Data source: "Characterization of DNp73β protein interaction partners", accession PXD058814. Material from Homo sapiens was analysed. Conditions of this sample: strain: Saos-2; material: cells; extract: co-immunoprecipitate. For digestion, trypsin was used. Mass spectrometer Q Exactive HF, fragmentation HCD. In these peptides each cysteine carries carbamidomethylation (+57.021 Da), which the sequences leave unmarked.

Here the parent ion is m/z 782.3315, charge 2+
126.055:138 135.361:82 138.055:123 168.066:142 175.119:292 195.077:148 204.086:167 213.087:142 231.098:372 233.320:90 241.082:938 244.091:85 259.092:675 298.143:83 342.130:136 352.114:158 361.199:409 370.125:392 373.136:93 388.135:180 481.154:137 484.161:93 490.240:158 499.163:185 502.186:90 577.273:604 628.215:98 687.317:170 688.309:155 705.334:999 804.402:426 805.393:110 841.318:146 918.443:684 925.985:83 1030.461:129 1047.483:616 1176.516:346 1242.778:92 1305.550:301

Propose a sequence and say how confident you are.
EEEEENVQSEWR 0.99

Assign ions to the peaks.
y1 at 175.119; y2 at 361.199; y3 at 490.240; y4 at 577.273; y5 at 705.334; y6 at 804.402; y7 at 918.443; y8 at 1047.483; y9 at 1176.516; b2 at 259.092; b3 at 388.135; y5-H2O at 687.317; y5-NH3 at 688.309; y8-NH3 at 1030.461; b2-H2O at 241.082; b3-H2O at 370.125; b4-H2O at 499.163; b5-H2O at 628.215; b7-H2O at 841.318; a2 at 231.098; internal EN at 244.091; internal EEN at 373.136

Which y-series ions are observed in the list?
y1, y2, y3, y4, y5, y6, y7, y8 and y9.

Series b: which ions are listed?
b2 and b3.

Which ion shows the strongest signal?
m/z 705.334 represents y5, namely the last 5 residues (QSEWR), charge 1+.